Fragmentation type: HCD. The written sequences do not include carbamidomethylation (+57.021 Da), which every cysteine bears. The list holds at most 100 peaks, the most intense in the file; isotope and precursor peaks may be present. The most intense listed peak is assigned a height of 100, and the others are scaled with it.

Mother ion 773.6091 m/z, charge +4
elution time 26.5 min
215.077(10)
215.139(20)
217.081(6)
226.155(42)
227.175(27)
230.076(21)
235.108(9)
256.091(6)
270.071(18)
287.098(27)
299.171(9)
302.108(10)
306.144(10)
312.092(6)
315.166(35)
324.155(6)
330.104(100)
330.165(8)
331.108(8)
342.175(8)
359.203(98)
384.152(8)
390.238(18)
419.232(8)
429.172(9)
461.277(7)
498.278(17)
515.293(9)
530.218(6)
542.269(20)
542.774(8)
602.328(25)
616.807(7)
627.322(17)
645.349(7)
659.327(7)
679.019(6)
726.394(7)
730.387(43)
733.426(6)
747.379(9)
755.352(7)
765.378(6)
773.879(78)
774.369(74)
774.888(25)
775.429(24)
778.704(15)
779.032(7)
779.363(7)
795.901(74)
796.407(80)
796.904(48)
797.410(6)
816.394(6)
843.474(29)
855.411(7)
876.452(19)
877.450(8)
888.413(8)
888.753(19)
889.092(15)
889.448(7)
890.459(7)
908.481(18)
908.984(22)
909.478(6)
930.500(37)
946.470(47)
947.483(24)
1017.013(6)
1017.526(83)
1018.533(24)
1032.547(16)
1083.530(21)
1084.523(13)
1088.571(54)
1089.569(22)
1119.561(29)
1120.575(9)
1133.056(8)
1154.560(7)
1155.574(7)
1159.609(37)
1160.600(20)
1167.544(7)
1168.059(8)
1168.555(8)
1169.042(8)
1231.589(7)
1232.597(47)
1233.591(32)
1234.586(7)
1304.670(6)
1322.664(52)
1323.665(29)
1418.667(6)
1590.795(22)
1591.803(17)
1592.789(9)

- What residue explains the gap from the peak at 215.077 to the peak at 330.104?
  The difference is 115.027, which corresponds to aspartate (D), residue mass 115.027.

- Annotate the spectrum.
  y4 at 498.28; y5 at 627.32; y6 at 726.39; y7 at 889.45; y8 at 946.47; y9 at 1083.53; y9++ at 542.27; y10 at 1154.56; y13++ at 747.38; y14 at 1590.80; y14++ at 795.90; y16++ at 908.48; y17+++ at 659.33; y18++ at 1017.01; y21++ at 1167.54; y21+++ at 778.70; y22+++ at 816.39; y24+++ at 888.41; b2 at 215.08; b3 at 330.10; b4 at 429.17; b5 at 530.22; b3-H2O at 312.09; a3 at 302.11; int PPE-H2O at 306.14; int PPE at 324.16; int TDI at 330.17; b3 M+1 at 331.11; y9++ M+1 at 542.77; y21+++ M+1 at 779.03; y21+++ M+2 at 779.36; y14++ M+1 at 796.41; y14++ M+2 at 796.90; y14++ M+3 at 797.41; y24+++ M+1 at 888.75; y24+++ M+2 at 889.09; y7 M+1 at 890.46; y16++ M+1 at 908.98; y16++ M+2 at 909.48; y14 M+1 at 1591.80

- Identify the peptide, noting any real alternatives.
  [Carbamyl]-GNDVTDIADDGCPKPPEIAHGYVEHSVR
ID confidence: very high, 99%

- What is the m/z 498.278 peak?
  You are looking at y4 at m/z 498.278, which corresponds to the last 4 residues (HSVR), charge 1+.